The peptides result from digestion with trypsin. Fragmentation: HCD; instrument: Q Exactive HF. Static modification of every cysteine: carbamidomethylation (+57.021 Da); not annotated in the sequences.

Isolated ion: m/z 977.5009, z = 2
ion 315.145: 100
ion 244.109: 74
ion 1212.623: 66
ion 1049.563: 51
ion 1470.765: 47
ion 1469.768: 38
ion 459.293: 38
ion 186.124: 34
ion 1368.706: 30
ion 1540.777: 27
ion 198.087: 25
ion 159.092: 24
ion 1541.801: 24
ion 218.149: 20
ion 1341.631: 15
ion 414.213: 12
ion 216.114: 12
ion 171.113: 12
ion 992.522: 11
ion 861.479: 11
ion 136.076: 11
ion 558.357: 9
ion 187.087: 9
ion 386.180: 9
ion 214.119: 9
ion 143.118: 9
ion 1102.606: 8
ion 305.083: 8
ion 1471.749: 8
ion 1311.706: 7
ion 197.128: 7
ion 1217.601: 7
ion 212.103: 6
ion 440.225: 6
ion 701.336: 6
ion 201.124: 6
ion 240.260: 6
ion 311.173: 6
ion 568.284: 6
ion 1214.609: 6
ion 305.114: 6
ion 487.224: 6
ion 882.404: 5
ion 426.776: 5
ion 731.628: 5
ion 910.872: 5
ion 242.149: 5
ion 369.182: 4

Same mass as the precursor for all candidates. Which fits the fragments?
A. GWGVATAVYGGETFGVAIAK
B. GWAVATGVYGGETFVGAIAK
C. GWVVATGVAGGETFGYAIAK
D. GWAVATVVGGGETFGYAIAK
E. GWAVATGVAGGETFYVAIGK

Option B, GWAVATGVYGGETFVGAIAK.

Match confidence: 0.90
Labelled peaks: 218.149 is y2, 459.293 is y5, 558.357 is y6, 992.522 is y10, 1049.563 is y11, 1212.623 is y12, 1311.706 is y13, 1368.706 is y14, 1469.768 is y15, 1540.777 is y16, 244.109 is b2, 315.145 is b3, 414.213 is b4, 201.124 is y2-NH3, 568.284 is b6-H2O, 216.114 is a2, 143.118 is internal AV-CO, 171.113 is internal AV, 242.149 is internal AVA, 136.076 is imm. Y, 159.092 is imm. W, 1470.765 is y15 13C